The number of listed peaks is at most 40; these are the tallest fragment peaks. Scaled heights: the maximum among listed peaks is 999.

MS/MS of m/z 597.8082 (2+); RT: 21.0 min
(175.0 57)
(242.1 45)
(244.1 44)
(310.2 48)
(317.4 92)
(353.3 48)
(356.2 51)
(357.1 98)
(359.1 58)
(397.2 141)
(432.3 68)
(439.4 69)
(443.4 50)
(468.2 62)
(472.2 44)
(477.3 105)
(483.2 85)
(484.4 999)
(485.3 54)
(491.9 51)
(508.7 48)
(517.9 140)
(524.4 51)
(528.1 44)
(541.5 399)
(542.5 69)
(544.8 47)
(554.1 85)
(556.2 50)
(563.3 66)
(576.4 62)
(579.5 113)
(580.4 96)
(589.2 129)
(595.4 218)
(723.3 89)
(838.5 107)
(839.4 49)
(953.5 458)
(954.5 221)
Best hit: LKDDKYDAAR
Probability correct: 99%
Chemical formula: C51H83N15O18
Theoretical neutral mass: 1193.6041 Da
Mass error: -1.8 ppm
Explained intensity: 43%
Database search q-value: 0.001
Neutral mass: 1193.602 Da
Residues whose order the peaks leave open: none
Fragment ions:
| m/z | ion |
|---|---|
| 175.0 | y1 |
| 242.1 | b2 |
| 317.4 | y3 |
| 357.1 | b3 |
| 432.3 | y4 |
| 472.2 | b4 |
| 477.3 | y8++ |
| 541.5 | y9++ |
| 595.4 | y5 |
| 723.3 | y6 |
| 838.5 | y7 |
| 839.4 | y7 13C |
| 953.5 | y8 |
| 954.5 | y8 13C |

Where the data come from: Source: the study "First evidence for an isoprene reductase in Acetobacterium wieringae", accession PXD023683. Sample details: organism: enrichment culture (Acetobacterium wieringae and Comamonas sp.); material: cells; medium: H2/bicarbonate minimal medium; treatment: isoprene; time: 10 days. Protein cleavage by trypsin. MS instrument: Orbitrap Fusion Lumos | fragmentation: HCD. Fragments were measured at unit resolution, so match them within 0.5 m/z.